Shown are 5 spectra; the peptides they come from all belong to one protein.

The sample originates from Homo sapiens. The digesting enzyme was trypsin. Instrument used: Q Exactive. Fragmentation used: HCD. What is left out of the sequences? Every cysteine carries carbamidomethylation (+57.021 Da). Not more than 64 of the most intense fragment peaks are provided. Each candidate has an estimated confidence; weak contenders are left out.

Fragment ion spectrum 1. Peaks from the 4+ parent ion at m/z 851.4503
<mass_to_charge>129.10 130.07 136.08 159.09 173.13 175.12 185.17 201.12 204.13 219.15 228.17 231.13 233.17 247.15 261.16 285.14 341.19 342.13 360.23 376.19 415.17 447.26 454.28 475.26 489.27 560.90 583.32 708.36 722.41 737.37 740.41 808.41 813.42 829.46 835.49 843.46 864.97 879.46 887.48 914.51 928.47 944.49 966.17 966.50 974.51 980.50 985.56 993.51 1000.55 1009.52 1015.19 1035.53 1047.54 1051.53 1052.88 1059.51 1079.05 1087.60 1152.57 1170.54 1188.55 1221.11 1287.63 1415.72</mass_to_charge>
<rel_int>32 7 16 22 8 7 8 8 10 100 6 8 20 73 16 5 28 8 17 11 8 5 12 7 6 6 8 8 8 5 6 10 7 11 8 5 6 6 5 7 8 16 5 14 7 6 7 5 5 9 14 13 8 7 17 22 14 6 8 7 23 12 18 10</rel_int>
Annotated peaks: 204.13 is y2 +GK | 341.19 is y3 +H | 454.28 is y4 +I | 583.32 is y5 +E | 829.46 is y7 +FV | 944.49 is y8 +D | 1059.51 is y9 +D | 1188.55 is y10 +Q[Deamidated] | 1287.63 is y11 +V | 1415.72 is y12 +K | 708.36 is y12^2 | 808.41 is y14^2 +TV | 864.97 is y15^2 +L | 1035.53 is y18^2 +PED | 1079.05 is y19^2 +S | 1152.57 is y20^2 +F | 1221.11 is y21^2 +H | 928.47 is y24^3 +DVK | 966.17 is y25^3 +L | 1015.19 is y26^3 +F | 1052.88 is y27^3 +I | 247.15 is b2 +FV | 360.23 is b3 +I | 129.10 is y1-H2O | 1170.54 is y10-H2O | 219.15 is a2 | 173.13 is TV-CO internal | 201.12 is TV internal | 228.17 is VK internal | 233.17 is IF-CO internal | 261.16 is IF internal | 285.14 is HF internal | 342.13 is PED internal | 376.19 is FLD internal | 475.26 is FLDV internal | 489.27 is IFLD internal | 966.50 is y25^3 M+1
Putative peptide: FVIFLDVKHFSPEDLTVKVQ[Deamidated]DDFVEIHGK [near certain, 99%]

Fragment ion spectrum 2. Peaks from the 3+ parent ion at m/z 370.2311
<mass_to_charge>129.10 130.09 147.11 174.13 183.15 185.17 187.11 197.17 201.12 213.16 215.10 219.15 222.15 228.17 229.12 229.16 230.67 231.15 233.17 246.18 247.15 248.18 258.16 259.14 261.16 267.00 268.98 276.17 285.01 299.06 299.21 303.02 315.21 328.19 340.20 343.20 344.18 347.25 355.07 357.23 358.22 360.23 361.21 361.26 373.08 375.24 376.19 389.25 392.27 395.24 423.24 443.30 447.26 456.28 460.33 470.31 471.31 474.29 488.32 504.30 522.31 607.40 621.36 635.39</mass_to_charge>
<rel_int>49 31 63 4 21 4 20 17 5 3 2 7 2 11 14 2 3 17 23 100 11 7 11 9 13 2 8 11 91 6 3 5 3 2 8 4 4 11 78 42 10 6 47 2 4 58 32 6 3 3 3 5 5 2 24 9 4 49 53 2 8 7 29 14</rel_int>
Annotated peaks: 147.11 is y1 +K | 246.18 is y2 +V | 361.21 is y3 +D | 474.29 is y4 +L | 621.36 is y5 +F | 276.17 is b2 +KF | 375.24 is b3 +V | 488.32 is b4 +I | 635.39 is b5 +F | 129.10 is y1-H2O | 130.09 is y1-NH3 | 228.17 is y2-H2O | 229.16 is y2-NH3 | 343.20 is y3-H2O | 344.18 is y3-NH3 | 456.28 is y4-H2O | 258.16 is b2-H2O | 259.14 is b2-NH3 | 357.23 is b3-H2O | 358.22 is b3-NH3 | 470.31 is b4-H2O | 248.18 is a2 | 347.25 is a3 | 460.33 is a4 | 607.40 is a5 | 185.17 is VI-CO internal | 187.11 is DV-CO internal | 201.12 is LD-CO internal | 213.16 is VI internal | 215.10 is DV internal | 219.15 is FV-CO internal | 229.12 is LD internal | 233.17 is IF-CO internal | 247.15 is FV internal | 261.16 is IF internal | 328.19 is LDV internal | 360.23 is FVI internal | 376.19 is FLD internal
Putative peptide: KFVIFLDVK [near certain, 99%]

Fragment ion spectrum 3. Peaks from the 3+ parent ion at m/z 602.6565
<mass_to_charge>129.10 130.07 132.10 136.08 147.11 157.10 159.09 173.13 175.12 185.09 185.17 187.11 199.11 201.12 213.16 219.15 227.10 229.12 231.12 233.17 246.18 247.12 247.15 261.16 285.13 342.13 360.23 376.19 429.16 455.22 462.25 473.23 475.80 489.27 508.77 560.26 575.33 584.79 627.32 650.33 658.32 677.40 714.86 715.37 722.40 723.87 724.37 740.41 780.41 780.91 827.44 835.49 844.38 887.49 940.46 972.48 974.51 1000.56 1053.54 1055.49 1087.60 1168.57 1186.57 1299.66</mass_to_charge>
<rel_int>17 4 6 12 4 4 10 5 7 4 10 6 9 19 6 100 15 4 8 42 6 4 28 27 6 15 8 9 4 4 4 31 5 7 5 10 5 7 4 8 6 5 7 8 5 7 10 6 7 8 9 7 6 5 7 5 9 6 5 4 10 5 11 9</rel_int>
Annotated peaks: 132.10 is y1 +L | 247.12 is y2 +D | 473.23 is y4 +PE | 560.26 is y5 +S | 844.38 is y7 +HF | 972.48 is y8 +K | 1186.57 is y10 +DV | 1299.66 is y11 +L | 650.33 is y11^2 | 723.87 is y12^2 +F | 247.15 is b2 +FV | 360.23 is b3 +I | 780.41 is b13^2 | 229.12 is y2-H2O | 455.22 is y4-H2O | 1053.54 is y9-H2O | 1168.57 is y10-H2O | 584.79 is y10-H2O^2 | 714.86 is y12-H2O^2 | 715.37 is y12-NH3^2 | 219.15 is a2 | 157.10 is SP-CO internal | 185.09 is SP internal | 185.17 is VI-CO internal | 199.11 is PE-CO internal | 213.16 is VI internal | 227.10 is PE internal | 233.17 is IF-CO internal | 261.16 is IF internal | 285.13 is HF internal | 342.13 is PED internal | 376.19 is FLD internal | 429.16 is SPED internal | 489.27 is IFLD internal | 780.91 is b13^2 M+1
Putative peptide: FVIFLDVKHFSPEDL [near certain, 99%]

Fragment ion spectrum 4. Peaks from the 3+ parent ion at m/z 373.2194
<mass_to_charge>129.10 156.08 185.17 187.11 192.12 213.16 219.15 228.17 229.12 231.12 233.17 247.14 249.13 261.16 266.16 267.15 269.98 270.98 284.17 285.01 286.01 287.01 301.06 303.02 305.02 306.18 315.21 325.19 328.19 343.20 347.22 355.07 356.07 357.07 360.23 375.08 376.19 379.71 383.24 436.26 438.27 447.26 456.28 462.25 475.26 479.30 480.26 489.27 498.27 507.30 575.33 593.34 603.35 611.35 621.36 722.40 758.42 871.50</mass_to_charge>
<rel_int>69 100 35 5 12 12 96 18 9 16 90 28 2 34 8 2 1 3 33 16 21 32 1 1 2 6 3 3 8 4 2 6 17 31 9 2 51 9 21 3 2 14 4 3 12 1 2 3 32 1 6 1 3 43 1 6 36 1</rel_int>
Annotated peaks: 156.08 is y1 +H | 284.17 is y2 +K | 383.24 is y3 +V | 192.12 is y3^2 | 498.27 is y4 +D | 611.35 is y5 +L | 306.18 is y5^2 | 758.42 is y6 +F | 379.71 is y6^2 | 871.50 is y7 +I | 436.26 is y7^2 | 247.14 is b2 +FV | 360.23 is b3 +I | 507.30 is b4 +F | 266.16 is y2-H2O | 267.15 is y2-NH3 | 480.26 is y4-H2O | 593.34 is y5-H2O | 219.15 is a2 | 479.30 is a4 | 185.17 is VI-CO internal | 213.16 is VI internal | 228.17 is VK internal | 229.12 is LD internal | 233.17 is IF-CO internal | 261.16 is IF internal | 328.19 is LDV internal | 343.20 is DVK internal | 376.19 is FLD internal | 456.28 is LDVK internal | 475.26 is FLDV internal | 489.27 is IFLD internal
Putative peptide: FVIFLDVKH [near certain, 99%]

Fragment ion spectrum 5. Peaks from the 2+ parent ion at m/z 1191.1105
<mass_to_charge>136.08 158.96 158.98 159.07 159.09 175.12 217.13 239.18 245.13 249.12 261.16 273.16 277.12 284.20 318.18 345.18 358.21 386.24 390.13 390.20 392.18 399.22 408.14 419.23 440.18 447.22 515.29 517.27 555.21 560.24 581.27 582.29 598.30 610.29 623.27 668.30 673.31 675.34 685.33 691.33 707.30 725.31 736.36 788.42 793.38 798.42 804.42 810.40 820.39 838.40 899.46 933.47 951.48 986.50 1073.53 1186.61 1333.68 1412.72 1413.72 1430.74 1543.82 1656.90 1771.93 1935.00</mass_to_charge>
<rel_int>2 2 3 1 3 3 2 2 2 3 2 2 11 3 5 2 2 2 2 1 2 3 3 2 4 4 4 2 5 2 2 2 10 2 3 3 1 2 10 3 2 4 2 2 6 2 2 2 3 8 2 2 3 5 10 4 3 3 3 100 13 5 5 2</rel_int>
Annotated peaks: 175.12 is y1 +R | 598.30 is y4 +PYY | 685.33 is y5 +S | 798.42 is y6 +I | 899.46 is y7 +T | 986.50 is y8 +S | 1073.53 is y9 +S | 1186.61 is y10 +L | 1333.68 is y11 +F | 1430.74 is y12 +P | 1543.82 is y13 +L | 1656.90 is y14 +L | 1771.93 is y15 +D | 1935.00 is y16 +Y | 318.18 is b3 +GLF | 447.22 is b4 +E | 610.29 is b5 +Y | 725.31 is b6 +D | 838.40 is b7 +L | 951.48 is b8 +L | 581.27 is y4-NH3 | 668.30 is y5-NH3 | 1412.72 is y12-H2O | 1413.72 is y12-NH3 | 707.30 is b6-H2O | 820.39 is b7-H2O | 933.47 is b8-H2O | 419.23 is a4 | 582.29 is a5 | 810.40 is a7 | 217.13 is PF-CO internal | 245.13 is PF internal | 249.12 is FE-CO internal | 261.16 is LF internal | 277.12 is FE internal | 358.21 is LPF internal | 390.13 is EYD-H2O internal | 390.20 is LFE internal | 392.18 is YDL internal | 399.22 is TISP internal | 408.14 is EYD internal | 440.18 is FEY internal | 555.21 is FEYD internal | 136.08 is imm Y
Putative peptide: GLFEYDLLPFLSSTISPYYR [near certain, 99%]

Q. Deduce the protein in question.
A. Alpha-crystallin A chain (CRYAA, P02489).

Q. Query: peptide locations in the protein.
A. GLFEYDLLPFLSSTISPYYR (30-49), KFVIFLDVK (70-78), FVIFLDVKH (71-79), FVIFLDVKHFSPEDL (71-85), FVIFLDVKHFSPEDLTVKVQDDFVEIHGK (71-99).

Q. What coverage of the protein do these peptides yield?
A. 50 of its 173 residues (29%).